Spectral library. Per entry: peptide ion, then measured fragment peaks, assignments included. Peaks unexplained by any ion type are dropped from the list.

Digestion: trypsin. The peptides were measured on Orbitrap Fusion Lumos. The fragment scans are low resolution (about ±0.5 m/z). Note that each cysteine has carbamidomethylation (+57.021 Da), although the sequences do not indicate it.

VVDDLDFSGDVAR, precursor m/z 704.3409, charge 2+
(171.2 15.3%) = a2,
(175.2 2.1%) = y1,
(199.2 8.7%) = b2,
(246.2 1.6%) = y2,
(314.3 3.9%) = b3,
(345.3 6.8%) = y3,
(429.3 8.0%) = b4,
(443.3 5.0%) = y4-NH3,
(514.4 3.6%) = a5,
(517.3 7.6%) = y5,
(604.4 19.6%) = y6,
(657.4 2.9%) = b6,
(751.4 34.4%) = y7,
(848.5 2.9%) = y8-H2O,
(866.5 56.0%) = y8,
(979.5 21.2%) = y9,
(1094.6 23.1%) = y10,
(1191.6 6.2%) = y11-H2O,
(1209.6 100.0%) = y11,
(1308.7 7.6%) = y12
Certainty: 0.99